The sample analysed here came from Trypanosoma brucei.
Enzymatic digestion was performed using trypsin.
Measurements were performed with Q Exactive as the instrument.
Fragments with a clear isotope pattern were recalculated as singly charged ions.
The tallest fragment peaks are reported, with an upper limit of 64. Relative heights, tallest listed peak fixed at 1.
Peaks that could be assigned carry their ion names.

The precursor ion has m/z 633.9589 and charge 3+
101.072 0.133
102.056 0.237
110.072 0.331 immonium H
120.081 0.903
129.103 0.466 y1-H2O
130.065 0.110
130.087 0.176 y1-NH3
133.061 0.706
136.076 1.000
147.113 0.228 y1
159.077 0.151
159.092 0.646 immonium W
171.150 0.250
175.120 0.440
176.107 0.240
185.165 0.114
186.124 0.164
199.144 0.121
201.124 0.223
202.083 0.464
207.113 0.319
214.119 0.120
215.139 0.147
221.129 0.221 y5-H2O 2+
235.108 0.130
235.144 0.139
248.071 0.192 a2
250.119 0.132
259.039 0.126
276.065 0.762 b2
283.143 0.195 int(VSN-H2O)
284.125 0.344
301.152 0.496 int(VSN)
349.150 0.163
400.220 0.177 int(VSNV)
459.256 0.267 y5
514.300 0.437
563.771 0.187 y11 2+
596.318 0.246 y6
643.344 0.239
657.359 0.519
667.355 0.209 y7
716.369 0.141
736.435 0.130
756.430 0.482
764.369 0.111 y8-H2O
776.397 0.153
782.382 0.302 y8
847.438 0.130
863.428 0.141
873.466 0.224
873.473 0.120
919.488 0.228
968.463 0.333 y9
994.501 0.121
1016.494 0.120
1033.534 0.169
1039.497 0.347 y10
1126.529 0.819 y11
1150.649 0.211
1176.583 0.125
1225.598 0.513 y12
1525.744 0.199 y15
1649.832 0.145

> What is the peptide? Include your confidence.
1) DC[Carbamidomethyl]VSNVVSAWDAHGPASK (99%)